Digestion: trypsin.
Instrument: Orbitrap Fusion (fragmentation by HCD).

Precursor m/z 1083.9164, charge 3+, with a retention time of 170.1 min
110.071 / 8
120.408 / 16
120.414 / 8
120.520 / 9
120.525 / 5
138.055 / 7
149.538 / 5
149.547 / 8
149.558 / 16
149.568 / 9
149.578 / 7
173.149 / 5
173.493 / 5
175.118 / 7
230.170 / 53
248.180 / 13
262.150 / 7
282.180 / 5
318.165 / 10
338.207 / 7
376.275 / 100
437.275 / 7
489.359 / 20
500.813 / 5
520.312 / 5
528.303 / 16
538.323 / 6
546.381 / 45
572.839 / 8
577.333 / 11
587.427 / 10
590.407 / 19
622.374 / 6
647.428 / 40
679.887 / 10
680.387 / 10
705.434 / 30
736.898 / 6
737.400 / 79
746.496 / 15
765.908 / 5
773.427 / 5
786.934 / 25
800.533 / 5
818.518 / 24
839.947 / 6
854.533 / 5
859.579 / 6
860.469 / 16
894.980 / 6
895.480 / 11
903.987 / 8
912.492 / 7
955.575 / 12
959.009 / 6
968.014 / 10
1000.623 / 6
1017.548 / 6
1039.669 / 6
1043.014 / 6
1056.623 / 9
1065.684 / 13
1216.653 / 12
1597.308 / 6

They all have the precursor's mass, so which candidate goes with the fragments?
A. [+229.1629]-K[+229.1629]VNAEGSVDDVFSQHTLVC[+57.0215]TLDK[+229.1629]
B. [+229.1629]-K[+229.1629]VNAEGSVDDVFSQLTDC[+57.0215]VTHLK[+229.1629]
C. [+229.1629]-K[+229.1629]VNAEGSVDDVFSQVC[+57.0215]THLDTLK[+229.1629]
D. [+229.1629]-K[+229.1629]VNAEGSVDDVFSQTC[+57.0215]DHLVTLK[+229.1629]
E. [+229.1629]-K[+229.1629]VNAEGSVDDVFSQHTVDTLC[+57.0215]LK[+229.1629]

Which one? C, [+229.1629]-K[+229.1629]VNAEGSVDDVFSQVC[+57.0215]THLDTLK[+229.1629]. Totals of matched b and y ions: 15 for A, 15 for B, 22 for C, 16 for D and 15 for E.

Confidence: confident, 99%
Fragment ions: 110.071 -> H immonium; 230.170 -> tag ion; 376.275 -> y1; 489.359 -> y2; 500.813 -> b5^2; 572.839 -> b7^2; 587.427 -> b1; 590.407 -> y3; 622.374 -> b8^2; 679.887 -> b9^2; 680.387 -> b9^2+i; 705.434 -> y4; 737.400 -> b10^2; 765.908 -> y11^2; 786.934 -> b11^2; 800.533 -> b3; 818.518 -> y5; 860.469 -> b12^2; 894.980 -> b13-H2O^2; 895.480 -> b13-H2O^2+i; 903.987 -> b13^2; 955.575 -> y6; 959.009 -> b14-H2O^2; 968.014 -> b14^2; 1000.623 -> b5; 1017.548 -> b15^2; 1056.623 -> y7; 1216.653 -> y8